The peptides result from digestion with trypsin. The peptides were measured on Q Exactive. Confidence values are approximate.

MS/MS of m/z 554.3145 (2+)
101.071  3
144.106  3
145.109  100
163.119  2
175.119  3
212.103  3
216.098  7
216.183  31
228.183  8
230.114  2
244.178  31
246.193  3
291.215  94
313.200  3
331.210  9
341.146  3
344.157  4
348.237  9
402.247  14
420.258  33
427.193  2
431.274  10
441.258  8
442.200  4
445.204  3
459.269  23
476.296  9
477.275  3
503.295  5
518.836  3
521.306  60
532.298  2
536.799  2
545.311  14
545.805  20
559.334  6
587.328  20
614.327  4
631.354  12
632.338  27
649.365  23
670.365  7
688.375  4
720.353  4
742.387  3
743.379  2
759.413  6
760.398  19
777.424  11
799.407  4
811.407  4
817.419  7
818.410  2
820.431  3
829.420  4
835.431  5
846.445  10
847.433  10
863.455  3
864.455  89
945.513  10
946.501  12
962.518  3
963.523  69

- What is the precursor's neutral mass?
  Result 1106.614 Da; calc: (m/z − 1.00728) × 2.

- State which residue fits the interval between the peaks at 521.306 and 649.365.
  The peaks are 128.059 apart, matching glutamine (Q) with residue mass 128.059.

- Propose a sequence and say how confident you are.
  [iTRAQ4plex]-VSQQTEK[iTRAQ4plex] (99%)

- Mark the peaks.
  - 291.215: y1
- 420.258: y2
- 521.306: y3
- 649.365: y4
- 777.424: y5
- 864.455: y6
- 244.178: b1
- 331.210: b2
- 459.269: b3
- 587.328: b4
- 688.375: b5
- 817.419: b6
- 402.247: y2-H2O
- 503.295: y3-H2O
- 631.354: y4-H2O
- 632.338: y4-NH3
- 759.413: y5-H2O
- 760.398: y5-NH3
- 846.445: y6-H2O
- 847.433: y6-NH3
- 313.200: b2-H2O
- 441.258: b3-H2O
- 670.365: b5-H2O
- 799.407: b6-H2O
- 216.183: a1
- 431.274: a3
- 559.334: a4
- 545.311: parent-H2O++
- 545.805: parent-NH3++
- 212.103: int QT-H2O
- 216.098: int SQ
- 230.114: int QT
- 344.157: int SQQ
- 445.204: int SQQT
- 101.071: imm Q
- 145.109: intact tag

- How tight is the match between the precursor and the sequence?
  Theoretical m/z = 554.3160, thus error = -2.8 ppm.

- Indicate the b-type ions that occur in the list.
  b1, b2, b3, b4, b5 and b6.

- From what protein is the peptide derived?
  Programmed cell death protein 5 (Pdcd5, P56812), residues 99 to 105.